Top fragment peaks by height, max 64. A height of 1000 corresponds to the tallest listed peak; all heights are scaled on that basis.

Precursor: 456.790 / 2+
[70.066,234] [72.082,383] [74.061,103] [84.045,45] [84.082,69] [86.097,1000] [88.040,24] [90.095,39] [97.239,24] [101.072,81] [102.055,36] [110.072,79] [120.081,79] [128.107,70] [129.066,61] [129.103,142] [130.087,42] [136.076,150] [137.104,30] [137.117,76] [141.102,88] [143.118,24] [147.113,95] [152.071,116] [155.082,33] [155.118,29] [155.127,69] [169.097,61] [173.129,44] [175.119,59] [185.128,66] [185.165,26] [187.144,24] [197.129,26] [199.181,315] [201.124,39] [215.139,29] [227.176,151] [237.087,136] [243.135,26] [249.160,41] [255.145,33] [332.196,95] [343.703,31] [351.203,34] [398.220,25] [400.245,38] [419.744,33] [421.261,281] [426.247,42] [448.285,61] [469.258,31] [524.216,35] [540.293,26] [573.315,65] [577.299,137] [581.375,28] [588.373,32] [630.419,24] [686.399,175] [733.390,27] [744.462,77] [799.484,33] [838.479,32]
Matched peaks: immonium K-NH3 (84.082); immonium L/I (86.097); immonium H (110.072); immonium F (120.081); y1-H2O (129.103); y1-NH3 (130.087); y1 (147.113); a2 (199.181); y2-NH3 (201.124); b2 (227.176); y6 2+ (343.703); int LFH (398.220); y7 2+ (400.245); y4 (426.247); int LFHA (469.258); y5 (573.315); y6 (686.399); y7 (799.484)
Match: LLLFHAAK [almost certain]
Modified residues: none
Molecular formula: C45H73N11O9
Monoisotopic mass: 911.5593 Da
Matched intensity: 43%
Protein match: Probable arginine--tRNA ligase, mitochondrial (ArgRS-m, Q8SXK2)
Position in protein: 569-576
Organism: Drosophila melanogaster
Measured neutral mass: 911.565 Da

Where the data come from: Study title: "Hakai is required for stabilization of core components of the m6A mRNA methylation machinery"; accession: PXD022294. Organism of origin: Drosophila melanogaster. Sample conditions: strain: S2R+; material: cells; silac mix: Hakai knockdown (heavy) vs lacZ control knockdown (light), forward. Digested with trypsin. How were the spectra acquired? On Q Exactive Plus, using HCD.